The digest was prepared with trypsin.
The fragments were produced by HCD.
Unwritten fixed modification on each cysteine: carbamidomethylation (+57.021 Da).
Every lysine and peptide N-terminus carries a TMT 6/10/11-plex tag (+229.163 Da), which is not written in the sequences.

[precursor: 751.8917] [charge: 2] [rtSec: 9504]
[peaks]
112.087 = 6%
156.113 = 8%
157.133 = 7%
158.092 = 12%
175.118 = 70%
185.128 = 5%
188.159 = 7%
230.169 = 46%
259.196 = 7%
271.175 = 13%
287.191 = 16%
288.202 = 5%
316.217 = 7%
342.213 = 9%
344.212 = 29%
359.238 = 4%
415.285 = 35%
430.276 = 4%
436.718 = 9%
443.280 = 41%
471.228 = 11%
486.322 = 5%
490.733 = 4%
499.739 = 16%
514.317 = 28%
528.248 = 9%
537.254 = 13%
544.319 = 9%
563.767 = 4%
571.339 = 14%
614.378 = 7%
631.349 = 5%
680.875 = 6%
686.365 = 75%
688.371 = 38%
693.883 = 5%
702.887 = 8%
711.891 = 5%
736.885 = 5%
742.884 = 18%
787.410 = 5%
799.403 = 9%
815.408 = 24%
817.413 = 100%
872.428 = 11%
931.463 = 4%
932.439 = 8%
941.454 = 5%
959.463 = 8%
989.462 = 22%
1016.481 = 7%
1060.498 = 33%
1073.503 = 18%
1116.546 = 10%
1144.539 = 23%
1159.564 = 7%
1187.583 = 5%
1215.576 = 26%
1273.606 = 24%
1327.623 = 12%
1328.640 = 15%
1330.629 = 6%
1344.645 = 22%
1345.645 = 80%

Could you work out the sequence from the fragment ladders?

For precursor m/z 751.8917 and charge 2+: neutral mass 1501.769 Da.

y ions: C-terminus first, starting mass water plus a proton (19.018):
y1 175.118: +156.100 = R
y2 288.202: +113.084 = L/I
y3 359.238: +71.036 = A
y4 430.276: +71.038 = A
y 544.319: +114.043 = a mass that would fit N, or G + G
y 631.349: +87.030 = S
y 688.371: +57.022 = G
y 817.413: +129.042 = E
y 932.439: +115.026 = D
y 989.462: +57.023 = G
y 1060.498: +71.036 = A
y 1159.564: +99.066 = V
Remainder from the last y ion to MH+: 343.21 = a mass that would fit N, or G + G, after taking off the terminal +229.16

b-ion series, N-terminus onward, starting at 1.007 (a proton):
b1 287.191: +286.184 = G with the terminal +229.16
b2 344.212: +57.021 = G
b3 443.280: +99.068 = V
b4 514.317: +71.037 = A
b5 571.339: +57.022 = G
b6 686.365: +115.026 = D
b7 815.408: +129.043 = E
b8 872.428: +57.020 = G
b9 959.463: +87.035 = S
b10 1016.481: +57.018 = G
b11 1073.503: +57.022 = G
b12 1144.539: +71.036 = A
b13 1215.576: +71.037 = A
From the final b ion to the whole peptide (MH+ minus water): 269.19 = a gap that may be L/I + R (this step gives no order)

We match the spectrum to GGVAGDEGSGGAALR, calculated mass 1501.769 Da. The steps do not tell L from I, so the letters chosen there are not shown by the ladders.

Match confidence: firm
Peak identities: 817.413 = y9, 686.365 = b6, 175.118 = y1, 230.169 = whole tag, 443.280 = b3, 688.371 = y8, 415.285 = a3, 1060.498 = y12, 344.212 = b2, 514.317 = b4, 1215.576 = b13, 815.408 = b7, 1144.539 = b12, 989.462 = y11, 1073.503 = b11, 742.884 = prec-H2O++, 287.191 = b1, 571.339 = b5, 271.175 = y2-NH3, 158.092 = y1-NH3, 872.428 = b8, 1116.546 = a12, 544.319 = y6, 799.403 = y9-H2O, 342.213 = y3-NH3, 959.463 = b9, 932.439 = y10, 259.196 = a1, 157.133 = int AL-CO, 1016.481 = b10, 316.217 = a2, 1159.564 = y13, 112.087 = immonium R-NH3, 288.202 = y2, 1187.583 = a13, 787.410 = a7, 185.128 = int AL, 631.349 = y7, 941.454 = b9-H2O, 486.322 = a4, 931.463 = a9, 359.238 = y3, 430.276 = y4